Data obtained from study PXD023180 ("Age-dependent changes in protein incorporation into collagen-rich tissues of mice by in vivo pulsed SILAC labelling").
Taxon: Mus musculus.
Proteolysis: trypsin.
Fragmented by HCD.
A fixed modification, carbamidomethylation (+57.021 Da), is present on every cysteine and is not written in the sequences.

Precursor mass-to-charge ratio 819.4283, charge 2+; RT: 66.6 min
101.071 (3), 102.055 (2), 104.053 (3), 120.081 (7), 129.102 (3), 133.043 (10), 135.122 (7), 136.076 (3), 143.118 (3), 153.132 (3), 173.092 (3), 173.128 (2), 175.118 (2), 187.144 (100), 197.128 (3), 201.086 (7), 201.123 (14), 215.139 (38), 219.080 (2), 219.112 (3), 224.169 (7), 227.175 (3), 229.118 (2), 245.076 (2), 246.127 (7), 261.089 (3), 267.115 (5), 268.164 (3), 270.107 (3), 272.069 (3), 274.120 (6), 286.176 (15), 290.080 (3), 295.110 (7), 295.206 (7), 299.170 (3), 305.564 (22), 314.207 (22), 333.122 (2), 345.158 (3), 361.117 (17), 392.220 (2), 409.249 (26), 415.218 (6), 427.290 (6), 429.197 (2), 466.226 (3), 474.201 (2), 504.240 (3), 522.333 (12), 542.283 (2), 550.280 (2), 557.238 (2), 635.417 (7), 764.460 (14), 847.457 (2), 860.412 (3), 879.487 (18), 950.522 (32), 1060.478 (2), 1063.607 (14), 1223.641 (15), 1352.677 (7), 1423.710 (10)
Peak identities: 153.13 [y1 +K(+6.02)], 224.17 [y2 +A], 295.21 [y3 +A], 409.25 [y4 +N], 522.33 [y5 +I], 635.42 [y6 +L], 764.46 [y7 +E], 879.49 [y8 +D], 950.52 [y9 +A], 1063.61 [y10 +L], 1223.64 [y11 +C], 1352.68 [y12 +E], 1423.71 [y13 +A], 215.14 [b2 +TI], 286.18 [b3 +A], 415.22 [b4 +E], 135.12 [y1-H2O], 392.22 [y4-NH3], 197.13 [b2-H2O], 268.16 [b3-H2O], 557.24 [b5-H2O], 187.14 [a2], 173.09 [internal AE-CO], 201.09 [internal AE], 227.18 [internal LI], 245.08 [internal DE], 246.13 [internal CL-CO], 272.07 [internal EC-H2O], 274.12 [internal CL], 290.08 [internal EC], 299.17 [internal INA], 345.16 [internal CLA], 361.12 [internal AEC], 429.20 [internal LADE], 474.20 [internal IAEC], 102.06 [E immonium], 133.04 [C(cam) immonium]
Peptide matches:
1. TIAECLADELINAAK(+6.02) (confident, 99%)
Modifications: a heavy SILAC label on K15; Formula: C63[13C]6H118N18O25S; Error: -1.0 ppm; Intensity explained: 76%; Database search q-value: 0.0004; Organism: Mus musculus; Neutral mass: 1636.842 Da; Residues the ladder does not order: T1-I2